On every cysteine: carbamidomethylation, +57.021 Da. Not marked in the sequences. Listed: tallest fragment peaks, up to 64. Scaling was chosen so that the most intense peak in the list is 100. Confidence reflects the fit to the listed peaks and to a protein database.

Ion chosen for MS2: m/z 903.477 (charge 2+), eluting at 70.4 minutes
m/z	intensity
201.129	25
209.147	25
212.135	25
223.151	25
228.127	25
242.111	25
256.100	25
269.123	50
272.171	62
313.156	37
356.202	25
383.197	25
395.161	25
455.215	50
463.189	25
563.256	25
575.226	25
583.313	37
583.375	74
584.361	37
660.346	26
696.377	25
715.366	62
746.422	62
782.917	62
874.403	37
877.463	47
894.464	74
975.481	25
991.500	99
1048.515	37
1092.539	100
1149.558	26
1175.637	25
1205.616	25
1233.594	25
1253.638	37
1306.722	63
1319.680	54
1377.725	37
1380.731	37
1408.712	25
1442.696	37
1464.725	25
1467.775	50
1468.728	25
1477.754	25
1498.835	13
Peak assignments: y2 (272.171), y6 (746.422), y7 (877.463), y8 (991.500), y9 (1092.539), y10 (1205.616), y12 (1377.725), y13 (1464.725), b6-H2O (583.313), parent-H2O 2+ (894.464)
Best hit: LLDSATLTNMYPLTPR
Confidence: very high
Modifications: none
Matched intensity: 31%
Bonds covered: 8 of 15

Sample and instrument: The specimen is from Oncorhynchus mykiss. The sample: material: posterior intestinal mucosa; treatment: mock exposure (sterile tryptic soya broth); time: 3 days post exposure; extract: FASP tryptic digest. The protein sample was treated with trypsin for digestion. MS used: TripleTOF 5600.